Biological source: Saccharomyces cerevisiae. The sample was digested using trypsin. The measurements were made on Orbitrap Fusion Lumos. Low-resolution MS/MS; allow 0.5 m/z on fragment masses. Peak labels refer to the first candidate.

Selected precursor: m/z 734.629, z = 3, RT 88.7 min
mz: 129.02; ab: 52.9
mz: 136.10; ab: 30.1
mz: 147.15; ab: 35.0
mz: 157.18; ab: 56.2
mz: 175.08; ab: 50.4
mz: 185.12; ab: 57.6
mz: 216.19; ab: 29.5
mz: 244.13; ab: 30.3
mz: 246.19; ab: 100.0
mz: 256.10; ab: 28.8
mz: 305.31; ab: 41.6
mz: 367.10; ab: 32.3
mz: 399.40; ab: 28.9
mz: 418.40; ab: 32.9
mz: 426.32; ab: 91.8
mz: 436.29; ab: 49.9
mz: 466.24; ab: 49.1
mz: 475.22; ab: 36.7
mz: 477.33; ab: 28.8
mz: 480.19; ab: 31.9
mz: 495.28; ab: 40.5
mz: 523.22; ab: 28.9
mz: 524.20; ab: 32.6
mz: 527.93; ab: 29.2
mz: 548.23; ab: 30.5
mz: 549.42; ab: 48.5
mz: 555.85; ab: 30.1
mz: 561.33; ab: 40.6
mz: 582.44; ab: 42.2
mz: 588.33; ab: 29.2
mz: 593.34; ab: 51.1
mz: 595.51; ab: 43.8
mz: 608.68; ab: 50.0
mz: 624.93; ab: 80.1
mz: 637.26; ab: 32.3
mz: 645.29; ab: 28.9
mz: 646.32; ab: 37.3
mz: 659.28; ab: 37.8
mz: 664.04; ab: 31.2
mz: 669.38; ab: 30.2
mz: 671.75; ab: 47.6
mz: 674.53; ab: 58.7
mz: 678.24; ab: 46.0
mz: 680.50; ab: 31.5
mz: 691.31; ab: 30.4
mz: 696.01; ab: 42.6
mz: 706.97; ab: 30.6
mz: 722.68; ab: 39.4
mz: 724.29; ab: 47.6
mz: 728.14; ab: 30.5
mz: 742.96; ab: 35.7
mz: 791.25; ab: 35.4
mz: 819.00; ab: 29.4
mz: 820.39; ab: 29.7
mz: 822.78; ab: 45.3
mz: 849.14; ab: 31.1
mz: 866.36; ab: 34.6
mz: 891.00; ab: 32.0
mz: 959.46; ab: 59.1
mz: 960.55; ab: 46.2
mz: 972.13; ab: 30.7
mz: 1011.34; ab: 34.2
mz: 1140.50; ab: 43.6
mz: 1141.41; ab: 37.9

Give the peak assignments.
426.32 y4-H3PO4
593.34 y5-H3PO4
466.24 b4
724.29 b6
1140.50 b10
1141.41 b10 isotope
147.15 y1
1011.34 b9
524.20 y4
367.10 b3
691.31 y5
216.19 y2-H3PO4

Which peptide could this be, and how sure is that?
HTQVEEGDDEEELS(ph)PLS(ph)K (99%)

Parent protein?
Membrane-anchored lipid-binding protein YSP2 (YSP2, Q06681), residues 346 to 363.